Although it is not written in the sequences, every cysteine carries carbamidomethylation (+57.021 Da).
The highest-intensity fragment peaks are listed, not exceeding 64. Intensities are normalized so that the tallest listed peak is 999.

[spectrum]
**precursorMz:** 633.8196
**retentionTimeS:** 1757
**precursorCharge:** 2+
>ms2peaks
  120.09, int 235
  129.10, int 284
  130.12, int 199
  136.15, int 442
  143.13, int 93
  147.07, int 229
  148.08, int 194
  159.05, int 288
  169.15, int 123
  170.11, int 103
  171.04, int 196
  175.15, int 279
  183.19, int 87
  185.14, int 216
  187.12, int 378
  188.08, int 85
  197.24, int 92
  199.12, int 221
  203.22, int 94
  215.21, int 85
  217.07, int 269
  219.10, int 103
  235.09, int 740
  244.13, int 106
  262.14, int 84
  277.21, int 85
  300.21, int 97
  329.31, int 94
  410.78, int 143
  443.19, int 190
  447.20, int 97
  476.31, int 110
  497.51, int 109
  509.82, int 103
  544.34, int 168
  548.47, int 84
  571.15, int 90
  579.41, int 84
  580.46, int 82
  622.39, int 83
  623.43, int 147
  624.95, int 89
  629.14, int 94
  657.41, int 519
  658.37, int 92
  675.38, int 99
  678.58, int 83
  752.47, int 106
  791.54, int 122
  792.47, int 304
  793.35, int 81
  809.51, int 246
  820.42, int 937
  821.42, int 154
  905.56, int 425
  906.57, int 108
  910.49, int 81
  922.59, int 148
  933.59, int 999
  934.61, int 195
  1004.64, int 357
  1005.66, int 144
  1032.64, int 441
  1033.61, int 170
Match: RGNDTIYLVSE (99%)
Mods: none | Formula: C54H87N15O20 | Calculated mass: 1265.6252 Da | Mass error: -0.4 ppm | Observed mass: 1265.625 Da | Stretches of unproven order: R1-D4
Assigned peaks:
129.10	a1
136.15	Imm-Y
148.08	y1
217.07	y2-H2O
235.09	y2
300.21	a3
443.19	b4
447.20	y4
544.34	b5
624.95	prec-H2O++
657.41	b6
658.37	b6 iso1
820.42	b7
821.42	b7 iso1
933.59	b8
934.61	b8 iso1
1032.64	b9
1033.61	b9 iso1

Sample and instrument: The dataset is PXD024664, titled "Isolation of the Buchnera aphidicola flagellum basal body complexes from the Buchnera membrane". Organism: Buchnera aphidicola str. APS (Acyrthosiphon pisum). Protein digestion was performed with trypsin. The spectra were recorded on Orbitrap Fusion. Fragments were measured at unit resolution, so match them within 0.5 m/z.